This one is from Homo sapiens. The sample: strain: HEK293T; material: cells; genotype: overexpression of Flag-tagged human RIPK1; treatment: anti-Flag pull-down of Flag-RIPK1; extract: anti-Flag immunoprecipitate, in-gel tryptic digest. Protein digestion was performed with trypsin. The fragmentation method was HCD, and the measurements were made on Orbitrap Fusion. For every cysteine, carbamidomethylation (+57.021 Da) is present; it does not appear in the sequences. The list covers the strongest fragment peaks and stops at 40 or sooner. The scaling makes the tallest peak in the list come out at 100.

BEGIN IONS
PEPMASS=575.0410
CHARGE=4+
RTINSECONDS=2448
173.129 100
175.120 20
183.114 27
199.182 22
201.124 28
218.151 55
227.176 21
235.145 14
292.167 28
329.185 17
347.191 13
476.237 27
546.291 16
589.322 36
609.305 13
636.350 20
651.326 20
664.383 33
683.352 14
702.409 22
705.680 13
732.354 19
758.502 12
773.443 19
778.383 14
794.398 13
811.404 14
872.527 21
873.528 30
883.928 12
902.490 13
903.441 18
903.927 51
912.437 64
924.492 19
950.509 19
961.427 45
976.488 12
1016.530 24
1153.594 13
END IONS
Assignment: T(-18.01)VYKGPNCIEHNEALLEEAK, 0.80
Annotation:
912.437,y16 2+
218.151,y2
903.927,y16-NH3 2+
589.322,y5
292.167,internal YK
201.124,y2-NH3
183.114,b2
476.237,y4
1016.530,y9
702.409,y6
199.182,internal LL-CO
227.176,internal LL
651.326,y17 3+
773.443,y7
903.441,y16-H2O 2+
329.185,y3-H2O
778.383,y13 2+
347.191,y3
705.680,y18 3+
902.490,y8
1153.594,y10
883.928,y15 2+
976.488,y17 2+